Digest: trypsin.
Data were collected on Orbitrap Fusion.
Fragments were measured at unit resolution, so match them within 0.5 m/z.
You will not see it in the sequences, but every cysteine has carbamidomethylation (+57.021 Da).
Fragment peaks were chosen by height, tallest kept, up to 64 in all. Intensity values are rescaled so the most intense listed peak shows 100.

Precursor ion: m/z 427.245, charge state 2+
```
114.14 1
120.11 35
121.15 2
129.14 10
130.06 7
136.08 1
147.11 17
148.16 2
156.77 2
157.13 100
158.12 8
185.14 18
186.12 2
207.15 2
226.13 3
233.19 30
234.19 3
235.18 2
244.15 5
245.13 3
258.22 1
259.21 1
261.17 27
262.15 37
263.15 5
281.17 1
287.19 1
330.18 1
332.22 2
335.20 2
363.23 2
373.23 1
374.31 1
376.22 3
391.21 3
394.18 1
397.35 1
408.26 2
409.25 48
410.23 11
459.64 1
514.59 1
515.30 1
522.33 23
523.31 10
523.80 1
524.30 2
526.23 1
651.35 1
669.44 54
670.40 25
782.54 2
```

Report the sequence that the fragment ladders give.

The precursor ion (m/z 427.245, charge 2+) has a neutral mass of 852.475 Da.

Stepping through the y ions from the C-terminus, beginning from water plus a proton (19.018):
y1 147.11: +128.09 = K/Q
y2 262.15: +115.04 = D
y3 409.25: +147.10 = F
y4 522.33: +113.08 = L/I
y5 669.44: +147.11 = F
Subtracting the last y ion from MH+: 184.04 = a gap, perhaps A + L/I, or P + S

Putting the steps together: [gap 184.04]FLFD(K/Q). This is not a full sequence. L stands for leucine or isoleucine, which have the same mass.

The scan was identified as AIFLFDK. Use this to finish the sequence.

- AI: calculated 184.121, observed 184.04
Total: 852.475 Da calculated, 852.475 Da from the precursor.

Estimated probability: 99%
Identified fragments:
157.13 → a2
669.44 → y5
409.25 → y3
262.15 → y2
120.11 → imm F
670.40 → y5 iso1
522.33 → y4
185.14 → b2
147.11 → y1
410.23 → y3 iso1
129.14 → y1-H2O
523.31 → y4 iso1
244.15 → y2-H2O
391.21 → y3-H2O